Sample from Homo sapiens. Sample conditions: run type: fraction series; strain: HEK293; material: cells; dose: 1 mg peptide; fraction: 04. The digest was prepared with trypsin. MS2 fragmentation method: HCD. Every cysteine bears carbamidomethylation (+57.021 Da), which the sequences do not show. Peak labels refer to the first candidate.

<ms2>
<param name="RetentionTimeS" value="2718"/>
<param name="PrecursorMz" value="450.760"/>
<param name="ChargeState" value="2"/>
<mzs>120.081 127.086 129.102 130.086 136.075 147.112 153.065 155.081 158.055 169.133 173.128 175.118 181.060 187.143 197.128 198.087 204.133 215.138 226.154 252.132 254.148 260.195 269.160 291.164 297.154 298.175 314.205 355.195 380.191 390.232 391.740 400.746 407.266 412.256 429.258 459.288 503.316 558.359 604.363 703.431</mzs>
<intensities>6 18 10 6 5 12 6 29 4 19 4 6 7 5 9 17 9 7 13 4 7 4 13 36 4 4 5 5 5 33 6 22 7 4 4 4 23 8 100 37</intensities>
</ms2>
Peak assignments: 147.112 is y1 +K, 204.133 is y2 +G, 291.164 is y3 +S, 390.232 is y4 +V, 503.316 is y5 +I, 604.363 is y6 +T, 703.431 is y7 +V, 400.746 is y8 2+ +P, 198.087 is b2 +[Carbamyl]-GP, 297.154 is b3 +V, 129.102 is y1-H2O, 130.086 is y1-NH3, 391.740 is y8-H2O 2+, 380.191 is b4-H2O, 269.160 is a3, 169.133 is internal-PV-CO, 187.143 is internal-TI-CO, 197.128 is internal-PV, 215.138 is internal-TI, 298.175 is internal-PVT, 314.205 is internal-VTI
Match: [Carbamyl]-GPVTIVSGK, secure, 99%
Calculated mass: 899.5076 Da
Explained intensity: 73%
Species: Homo sapiens
Neutral mass: 899.505 Da
Order taken from the database: none